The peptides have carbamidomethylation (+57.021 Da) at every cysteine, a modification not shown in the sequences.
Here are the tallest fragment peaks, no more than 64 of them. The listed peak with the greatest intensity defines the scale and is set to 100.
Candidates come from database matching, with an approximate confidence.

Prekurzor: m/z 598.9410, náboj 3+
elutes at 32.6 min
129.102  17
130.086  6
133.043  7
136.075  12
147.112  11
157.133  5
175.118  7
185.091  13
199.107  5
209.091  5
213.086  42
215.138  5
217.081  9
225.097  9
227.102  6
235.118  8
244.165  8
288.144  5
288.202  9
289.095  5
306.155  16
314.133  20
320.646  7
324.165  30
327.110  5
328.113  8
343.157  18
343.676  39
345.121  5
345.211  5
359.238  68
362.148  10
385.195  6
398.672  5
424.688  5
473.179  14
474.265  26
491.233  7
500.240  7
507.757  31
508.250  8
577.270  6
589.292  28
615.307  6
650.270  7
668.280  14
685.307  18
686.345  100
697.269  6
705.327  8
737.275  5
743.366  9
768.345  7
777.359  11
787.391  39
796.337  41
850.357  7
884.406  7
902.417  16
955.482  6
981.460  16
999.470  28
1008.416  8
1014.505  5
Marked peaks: {"y3": 359.238, "y4": 474.265, "y5": 589.292, "y6": 686.345, "y6^2": 343.676, "y7": 787.391, "y8": 902.417, "y9": 999.470, "y9^2": 500.240, "b3": 324.165, "b5": 508.250, "b6": 668.280, "b7": 796.337, "b7^2": 398.672, "b9": 1008.416, "y7-18^2": 385.195, "y8-18": 884.406, "y9-18": 981.460, "y9-18^2": 491.233, "b3-18": 306.155, "b6-18": 650.270, "a7": 768.345, "PS internal": 185.091, "TP internal": 199.107, "PD internal": 213.086, "DT internal": 217.081, "SH internal": 225.097, "HP internal": 235.118, "CQ internal": 289.095, "PDT internal": 314.133, "PSC-18 internal": 327.110, "PDD internal": 328.113, "PSC internal": 345.121, "PSCQ internal": 473.179, "C(cam) immonium": 133.043}
Best match: VSHPSCQPDTPDDLRA
ID confidence: 0.99
Runners-up: -
Modified residues: only the fixed ones
Chemical formula: C73H115N23O28S
Precursor mass error: +0.5 ppm
Measured neutral mass: 1793.801 Da
Order taken from the database: V1-H3, P4-S5, L14-A16

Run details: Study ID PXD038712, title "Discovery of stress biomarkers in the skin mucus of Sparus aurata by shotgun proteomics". In terms of species, the sample is from Sparus aurata. Experimental condition: material: skin mucus; treatment: hypoxia. Digestion enzyme: trypsin. Acquired on Q Exactive.